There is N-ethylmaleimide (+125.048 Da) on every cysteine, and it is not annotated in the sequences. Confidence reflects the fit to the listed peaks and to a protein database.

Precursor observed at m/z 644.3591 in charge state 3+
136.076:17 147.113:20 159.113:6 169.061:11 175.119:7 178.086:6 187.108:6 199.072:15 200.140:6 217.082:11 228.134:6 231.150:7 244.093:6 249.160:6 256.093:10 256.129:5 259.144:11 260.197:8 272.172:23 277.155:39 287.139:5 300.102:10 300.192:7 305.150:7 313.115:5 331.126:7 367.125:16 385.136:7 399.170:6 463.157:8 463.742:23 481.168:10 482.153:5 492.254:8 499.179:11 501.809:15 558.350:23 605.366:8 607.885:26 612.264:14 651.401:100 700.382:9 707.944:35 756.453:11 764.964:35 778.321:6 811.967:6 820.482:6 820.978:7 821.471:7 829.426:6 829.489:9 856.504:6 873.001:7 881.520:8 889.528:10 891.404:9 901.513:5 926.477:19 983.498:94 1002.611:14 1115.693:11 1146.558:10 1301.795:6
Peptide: EGSENLSVLLQRPTFLK
Certainty: 99%
Elemental formula: C86H143N23O27
Mass error: +1.6 ppm
Cleavages seen: 13 of 16
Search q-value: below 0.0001
Source protein: Dual E2 ubiquitin-conjugating enzyme/E3 ubiquitin-protein ligase BIRC6 (Bruce, A0A0B4KG50)
Location: 3641-3657
Species: Drosophila melanogaster
Measured neutral mass: 1930.055 Da
Residues the ladder does not order: Q11-R12, P13-F15
Marked peaks:
136.076 17 ?
147.113 20 y1
159.113 6 internal SV-CO
169.061 11 b2-H2O
175.119 7 ?
178.086 6 ?
187.108 6 internal SV
199.072 15 internal SE-H2O
200.140 6 internal NL-CO
217.082 11 internal SE
228.134 6 internal NL
231.150 7 ?
244.093 6 internal EN
249.160 6 ?
256.093 10 b3-H2O
256.129 5 ?
259.144 11 ?
260.197 8 y2
272.172 23 ?
277.155 39 ?
287.139 5 ?
300.102 10 ?
300.192 7 internal LSV
305.150 7 ?
313.115 5 internal SEN-H2O
331.126 7 internal SEN
367.125 16 ?
385.136 7 b4-H2O
399.170 6 ?
463.157 8 ?
463.742 23 ?
481.168 10 ?
482.153 5 ?
492.254 8 ?
499.179 11 b5-H2O
501.809 15 y8++
558.350 23 y9++
605.366 8 y5
607.885 26 y10++
612.264 14 b6-H2O
651.401 100 y11++
700.382 9 ?
707.944 35 y12++
756.453 11 y13-NH3++
764.964 35 y13++
778.321 6 ?
811.967 6 ?
820.482 6 y14-H2O++
820.978 7 y14-NH3++
821.471 7 ?
829.426 6 ?
829.489 9 y14++
856.504 6 ?
873.001 7 y15++
881.520 8 ?
889.528 10 y7
891.404 9 ?
901.513 5 y16++
926.477 19 ?
983.498 94 ?
1002.611 14 y8
1115.693 11 y9
1146.558 10 ?
1301.795 6 y11

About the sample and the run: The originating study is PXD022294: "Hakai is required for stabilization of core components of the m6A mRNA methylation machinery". The sample originates from Drosophila melanogaster. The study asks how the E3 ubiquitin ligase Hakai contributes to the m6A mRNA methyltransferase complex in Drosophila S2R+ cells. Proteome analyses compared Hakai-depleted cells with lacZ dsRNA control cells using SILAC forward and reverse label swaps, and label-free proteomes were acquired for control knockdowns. S2R+ cells depleted by dsRNA over 6 days, MG132 for 6 h before RIPA lysis; SILAC heavy/light lysates mixed 1:1, in-gel trypsin digestion, C18 StageTips; LC-MS/MS on Q Exactive Plus, MaxQuant quantification. Experimental condition: strain: S2R+; material: cells; genotype: control knockdown (lacZ dsRNA). Peptides were generated by digestion with trypsin. Setup: Q Exactive Plus, HCD.